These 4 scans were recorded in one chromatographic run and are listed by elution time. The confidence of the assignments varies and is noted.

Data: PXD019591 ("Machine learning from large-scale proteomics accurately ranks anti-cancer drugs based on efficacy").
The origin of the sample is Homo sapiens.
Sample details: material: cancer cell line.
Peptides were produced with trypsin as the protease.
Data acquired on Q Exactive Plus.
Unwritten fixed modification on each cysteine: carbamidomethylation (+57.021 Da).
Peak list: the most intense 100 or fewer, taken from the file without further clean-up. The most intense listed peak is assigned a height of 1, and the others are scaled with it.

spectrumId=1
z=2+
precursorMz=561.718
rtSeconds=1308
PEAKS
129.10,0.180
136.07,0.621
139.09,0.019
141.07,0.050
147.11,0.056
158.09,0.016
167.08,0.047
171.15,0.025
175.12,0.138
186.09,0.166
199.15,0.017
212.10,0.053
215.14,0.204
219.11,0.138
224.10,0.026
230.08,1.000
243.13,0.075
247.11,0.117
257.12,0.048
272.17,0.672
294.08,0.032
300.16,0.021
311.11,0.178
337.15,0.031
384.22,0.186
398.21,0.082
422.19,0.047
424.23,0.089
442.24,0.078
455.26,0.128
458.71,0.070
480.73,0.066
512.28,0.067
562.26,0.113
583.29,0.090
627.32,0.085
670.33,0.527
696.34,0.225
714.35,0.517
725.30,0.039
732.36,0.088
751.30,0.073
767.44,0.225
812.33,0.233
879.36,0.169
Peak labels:
* 175.12 = y1 +R
* 272.17 = y2 +P
* 725.30 = y6
* 812.33 = y7 +S
* 311.11 = b2 +YM(ox)
* 158.09 = y1-NH3
* 442.24 = y4-H3PO4
* 627.32 = y6-H3PO4
* 714.35 = y7-H3PO4
* 247.11 = b2-CH4SO
* 136.07 = immonium Y
Candidate peptides:
#1 YM(ox)SGQTS(ph)PR	0.95

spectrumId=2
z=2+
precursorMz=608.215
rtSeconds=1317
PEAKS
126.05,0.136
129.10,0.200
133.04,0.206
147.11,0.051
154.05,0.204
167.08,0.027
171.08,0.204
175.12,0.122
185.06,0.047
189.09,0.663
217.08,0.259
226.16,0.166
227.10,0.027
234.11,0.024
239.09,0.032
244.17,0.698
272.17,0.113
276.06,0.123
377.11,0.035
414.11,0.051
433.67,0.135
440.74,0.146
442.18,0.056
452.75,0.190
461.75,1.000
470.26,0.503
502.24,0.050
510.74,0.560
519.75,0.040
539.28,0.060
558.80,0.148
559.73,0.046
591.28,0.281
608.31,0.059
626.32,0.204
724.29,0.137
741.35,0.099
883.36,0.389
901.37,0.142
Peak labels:
* 147.11 = y1 +K
* 244.17 = y2 +P
* 470.26 = y4 +PE
* 724.29 = y6 +SS(ph)
* 217.08 = b2 +SE
* 377.11 = b3 +C
* 129.10 = y1-H2O
* 226.16 = y2-H2O
* 539.28 = y5-H3PO4
* 626.32 = y6-H3PO4
* 741.35 = y7-H3PO4
* 901.37 = y8-H3PO4
* 189.09 = a2
* 133.04 = immonium C(cam)
Candidate peptides:
#1 SECDSS(ph)PEPK	0.90
#2 SECDS(ph)SPEPK	0.05
The doubt is over which residue is modified.

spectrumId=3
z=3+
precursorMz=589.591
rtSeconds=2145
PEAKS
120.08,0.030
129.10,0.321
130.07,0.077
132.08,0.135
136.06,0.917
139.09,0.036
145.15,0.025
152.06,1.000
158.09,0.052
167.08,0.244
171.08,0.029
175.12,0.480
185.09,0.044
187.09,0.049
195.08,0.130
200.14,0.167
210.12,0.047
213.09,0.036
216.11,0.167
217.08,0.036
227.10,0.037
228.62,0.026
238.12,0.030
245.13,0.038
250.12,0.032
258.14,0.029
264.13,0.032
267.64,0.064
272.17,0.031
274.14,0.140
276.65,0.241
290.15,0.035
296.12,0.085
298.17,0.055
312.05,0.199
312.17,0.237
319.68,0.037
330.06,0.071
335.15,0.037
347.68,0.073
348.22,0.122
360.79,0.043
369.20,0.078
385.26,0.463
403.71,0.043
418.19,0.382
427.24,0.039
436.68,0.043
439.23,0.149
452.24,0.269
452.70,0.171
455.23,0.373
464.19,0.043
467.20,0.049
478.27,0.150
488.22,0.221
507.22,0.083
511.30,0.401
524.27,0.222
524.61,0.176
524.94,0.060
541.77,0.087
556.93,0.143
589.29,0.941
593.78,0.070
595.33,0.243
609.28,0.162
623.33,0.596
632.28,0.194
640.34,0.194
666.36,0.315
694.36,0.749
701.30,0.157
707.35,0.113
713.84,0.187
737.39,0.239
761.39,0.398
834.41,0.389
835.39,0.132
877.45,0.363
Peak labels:
* 175.12 = y1 +R
* 385.26 = y3 +PL
* 609.28 = y5 +GS(ph)
* 418.19 = y7++ +PE
* 455.23 = b5
* 276.65 = b6++ +P
* 623.33 = b7 +A
* 312.17 = b7++
* 694.36 = b8 +A
* 347.68 = b8++
* 158.09 = y1-NH3
* 511.30 = y5-H3PO4
* 640.34 = y6-H3PO4
* 737.39 = y7-H3PO4
* 369.20 = y7-H3PO4++
* 452.70 = y8-H3PO4++
* 488.22 = y9-H3PO4++
* 267.64 = b6-H2O++
* 834.41 = b10-H3PO4
* 427.24 = a5
* 595.33 = a7
* 666.36 = a8
* 556.93 = prec-H3PO4+++
* 167.08 = int(PS-H2O)
* 185.09 = int(PS)
* 227.10 = int(PE)
Candidate peptides:
#1 GRGPSPAAAS(ph)PEGS(ph)PLR	0.99

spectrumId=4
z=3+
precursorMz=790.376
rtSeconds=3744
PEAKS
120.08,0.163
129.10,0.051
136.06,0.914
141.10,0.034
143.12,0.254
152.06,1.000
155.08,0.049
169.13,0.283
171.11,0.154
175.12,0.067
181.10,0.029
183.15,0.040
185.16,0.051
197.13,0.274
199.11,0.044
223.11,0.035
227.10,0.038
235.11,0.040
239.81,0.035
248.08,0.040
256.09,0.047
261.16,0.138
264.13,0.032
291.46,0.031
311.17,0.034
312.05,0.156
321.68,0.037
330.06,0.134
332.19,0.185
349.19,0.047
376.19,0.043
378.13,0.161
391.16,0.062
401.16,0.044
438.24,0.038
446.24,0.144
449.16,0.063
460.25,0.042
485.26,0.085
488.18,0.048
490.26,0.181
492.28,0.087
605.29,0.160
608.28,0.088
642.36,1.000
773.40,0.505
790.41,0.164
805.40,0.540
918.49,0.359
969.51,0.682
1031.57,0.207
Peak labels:
* 261.16 = y3 +GGK
* 332.19 = y4 +A
* 446.24 = y5 +N
* 642.36 = y7 +PV
* 321.68 = y7++
* 773.40 = y8 +M
* 969.51 = y10 +PV
* 485.26 = y10++
* 129.10 = y1-H2O
* 256.09 = b3-H2O
* 311.17 = int(PVN)
Candidate peptides:
#1 EGSYSSLS(ph)PPTLTPVMPVNAGGK	0.30
#2 EGSYSSLSPPTLT(ph)PVMPVNAGGK	0.10
#3 EGSYSS(ph)LSPPTLTPVMPVNAGGK	0.10
#4 EGSYS(ph)SLSPPTLTPVMPVNAGGK	0.10
The doubt is over which residue is modified.